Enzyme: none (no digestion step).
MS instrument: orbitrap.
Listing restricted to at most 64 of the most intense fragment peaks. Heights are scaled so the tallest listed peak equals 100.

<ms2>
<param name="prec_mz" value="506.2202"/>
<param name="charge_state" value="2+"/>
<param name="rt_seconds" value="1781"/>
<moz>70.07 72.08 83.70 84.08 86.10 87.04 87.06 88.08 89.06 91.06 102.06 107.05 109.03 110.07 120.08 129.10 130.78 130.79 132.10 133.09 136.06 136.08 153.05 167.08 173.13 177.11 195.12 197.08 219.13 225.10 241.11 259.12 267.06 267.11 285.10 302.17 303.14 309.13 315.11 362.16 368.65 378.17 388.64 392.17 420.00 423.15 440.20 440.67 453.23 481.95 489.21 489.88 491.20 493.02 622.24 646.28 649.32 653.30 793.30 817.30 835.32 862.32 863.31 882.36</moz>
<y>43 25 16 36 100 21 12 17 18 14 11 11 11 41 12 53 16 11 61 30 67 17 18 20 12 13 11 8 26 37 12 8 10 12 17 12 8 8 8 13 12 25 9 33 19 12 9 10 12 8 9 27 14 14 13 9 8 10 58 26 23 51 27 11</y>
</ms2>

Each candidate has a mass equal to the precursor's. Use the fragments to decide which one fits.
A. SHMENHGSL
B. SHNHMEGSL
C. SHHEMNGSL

C, which is SHHEMNGSL.

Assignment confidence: firm
Interpreted peaks:
ion	m/z
imm(L/I)	86.10
imm(N)	87.06
imm(E)	102.06
imm(H)	110.07
y1	132.10
y2	219.13
b2	225.10
b3	362.16
b6^2	368.65
b7-NH3^2	388.64
b8^2	440.67
b4	491.20
b5	622.24
b7	793.30
b8-H2O	862.32
b8-NH3	863.31